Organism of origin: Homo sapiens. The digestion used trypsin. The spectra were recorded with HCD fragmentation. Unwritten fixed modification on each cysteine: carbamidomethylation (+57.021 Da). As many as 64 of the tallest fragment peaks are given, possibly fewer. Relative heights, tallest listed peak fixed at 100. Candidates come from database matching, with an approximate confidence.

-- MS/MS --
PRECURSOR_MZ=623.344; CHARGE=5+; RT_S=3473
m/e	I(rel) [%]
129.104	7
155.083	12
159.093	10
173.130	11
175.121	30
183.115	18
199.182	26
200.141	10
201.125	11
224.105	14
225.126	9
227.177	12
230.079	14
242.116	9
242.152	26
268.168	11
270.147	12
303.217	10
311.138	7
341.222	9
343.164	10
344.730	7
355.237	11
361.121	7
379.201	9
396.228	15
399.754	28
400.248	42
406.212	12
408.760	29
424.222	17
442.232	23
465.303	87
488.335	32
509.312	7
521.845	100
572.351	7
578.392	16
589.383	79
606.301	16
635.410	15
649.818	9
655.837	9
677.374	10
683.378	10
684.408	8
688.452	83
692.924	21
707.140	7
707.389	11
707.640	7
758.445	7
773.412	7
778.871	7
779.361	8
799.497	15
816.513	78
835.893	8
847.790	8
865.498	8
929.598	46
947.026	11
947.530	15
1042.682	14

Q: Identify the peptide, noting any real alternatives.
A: ISSPGLQLWTHYDVMDNLLIQVTGKKR
ID confidence: 99%

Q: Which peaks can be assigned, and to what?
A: 155.083: internal PG, 159.093: immonium W, 173.130: a2, 175.121: y1, 183.115: b2-H2O, 199.182: internal LL-CO, 201.125: b2, 224.105: internal SPG-H2O, 227.177: internal LL, 230.079: internal DN, 242.116: internal SPG, 242.152: internal LQ, 268.168: internal PGL, 270.147: b3-H2O, 303.217: y2, 341.222: internal NLL, 343.164: internal DNL, 344.730: y6²⁺, 355.237: internal LQL, 361.121: internal MDN, 396.228: internal PGLQ, 399.754: y7-H2O²⁺, 400.248: y7-NH3²⁺, 408.760: y7²⁺, 424.222: b5-H2O, 442.232: b5, 465.303: y8²⁺, 488.335: y4, 509.312: internal PGLQL, 521.845: y9²⁺, 572.351: y5-NH3, 578.392: y10²⁺, 589.383: y5, 635.410: y11²⁺, 677.374: y17³⁺, 683.378: b7, 684.408: y12-NH3²⁺, 688.452: y6, 692.924: y12²⁺, 758.445: y13²⁺, 816.513: y7, 865.498: y15²⁺, 929.598: y8, 947.026: y16²⁺, 947.530: y16²⁺ M+1, 1042.682: y9